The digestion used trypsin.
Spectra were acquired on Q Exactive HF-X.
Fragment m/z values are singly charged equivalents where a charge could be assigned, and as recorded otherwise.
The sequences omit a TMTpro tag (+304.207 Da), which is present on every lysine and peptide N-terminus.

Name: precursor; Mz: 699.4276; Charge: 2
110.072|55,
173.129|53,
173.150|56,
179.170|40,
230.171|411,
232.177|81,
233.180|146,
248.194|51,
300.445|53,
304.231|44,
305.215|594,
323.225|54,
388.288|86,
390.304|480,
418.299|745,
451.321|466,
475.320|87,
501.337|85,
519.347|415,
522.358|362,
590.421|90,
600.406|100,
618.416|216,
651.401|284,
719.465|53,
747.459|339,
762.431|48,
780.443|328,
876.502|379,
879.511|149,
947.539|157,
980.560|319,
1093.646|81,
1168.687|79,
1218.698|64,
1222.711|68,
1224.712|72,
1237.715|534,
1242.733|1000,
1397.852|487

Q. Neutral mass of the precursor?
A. 1396.841 Da, where the mass equals 2 times (m/z − 1.00728).

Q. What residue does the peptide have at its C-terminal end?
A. K, lysine.

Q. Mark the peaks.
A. cleaved tag = 305.215, a1 = 390.304, b1 = 418.299, y1 = 451.321, b2-H2O = 501.337, b2 = 519.347, y2 = 522.358, a3 = 590.421, b3-H2O = 600.406, b3 = 618.416, y3 = 651.401, a4 = 719.465, b4 = 747.459, y4-H2O = 762.431, y4 = 780.443, b5 = 876.502, y5 = 879.511, b6 = 947.539, y6 = 980.560, parent = 1397.852

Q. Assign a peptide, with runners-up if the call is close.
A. ITVEEAK, probability 99%

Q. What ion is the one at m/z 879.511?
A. Ion: y5. m/z: 879.511. Corresponds to the last 5 residues (VEEAK), charge 1+.

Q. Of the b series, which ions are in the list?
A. b1, b2, b3, b4, b5 and b6.